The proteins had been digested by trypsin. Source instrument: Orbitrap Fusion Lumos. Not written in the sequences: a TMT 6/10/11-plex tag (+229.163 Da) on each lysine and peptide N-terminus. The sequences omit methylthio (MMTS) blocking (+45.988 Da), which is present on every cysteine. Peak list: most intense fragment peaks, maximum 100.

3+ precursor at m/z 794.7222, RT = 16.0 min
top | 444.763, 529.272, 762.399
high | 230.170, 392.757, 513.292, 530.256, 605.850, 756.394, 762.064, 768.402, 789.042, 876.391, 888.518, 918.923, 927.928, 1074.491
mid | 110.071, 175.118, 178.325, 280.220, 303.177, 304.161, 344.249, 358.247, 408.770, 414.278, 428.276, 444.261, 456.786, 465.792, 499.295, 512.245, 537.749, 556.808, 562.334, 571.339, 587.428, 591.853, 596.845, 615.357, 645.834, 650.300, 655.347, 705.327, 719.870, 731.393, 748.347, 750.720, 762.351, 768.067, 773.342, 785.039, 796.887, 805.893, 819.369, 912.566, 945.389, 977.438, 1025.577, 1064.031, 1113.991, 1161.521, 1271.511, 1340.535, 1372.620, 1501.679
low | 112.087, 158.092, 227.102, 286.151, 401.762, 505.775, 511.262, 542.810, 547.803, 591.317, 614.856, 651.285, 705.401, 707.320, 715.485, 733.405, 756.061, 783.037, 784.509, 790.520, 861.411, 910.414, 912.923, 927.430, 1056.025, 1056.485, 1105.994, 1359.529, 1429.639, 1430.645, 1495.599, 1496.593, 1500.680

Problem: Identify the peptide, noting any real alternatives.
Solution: KQS[+79.9663]AGPNSPTGGGGGGGSGGTR - confident, 99%

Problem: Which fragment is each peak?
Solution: 112.087 (imm(R-NH3)); 158.092 (y1-NH3); 175.118 (y1); 230.170 (tag ion); 358.247 (b2++); 392.757 (b3-H3PO4++); 428.276 (b4-H3PO4++); 456.786 (b5-H3PO4++); 505.775 (b5++); 537.749 (y14++); 562.334 (b7-H3PO4++); 587.428 (b1); 605.850 (b8-H3PO4++); 645.834 (b8-H2O++); 705.327 (y9); 715.485 (b2); 733.405 (b11-H3PO4++); 762.064 (p-H3PO4+++); 762.351 (y10); 784.509 (b3-H3PO4); 789.042 (p-NH3+++); 819.369 (y11); 876.391 (y12); 912.566 (b5-H3PO4); 977.438 (y13); 1056.485 (y14-H2O); 1074.491 (y14); 1161.521 (y15); 1372.620 (y17); 1429.639 (y18); 1430.645 (y18 isotope); 1500.680 (y19); 1501.679 (y19 isotope)

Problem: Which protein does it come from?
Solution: Zinc finger SWIM domain-containing protein 8 (Zswim8, Q3UHH1), residues 46 to 67.

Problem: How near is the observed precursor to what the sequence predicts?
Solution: Calculation gives m/z 794.7236, hence an error of -1.8 ppm.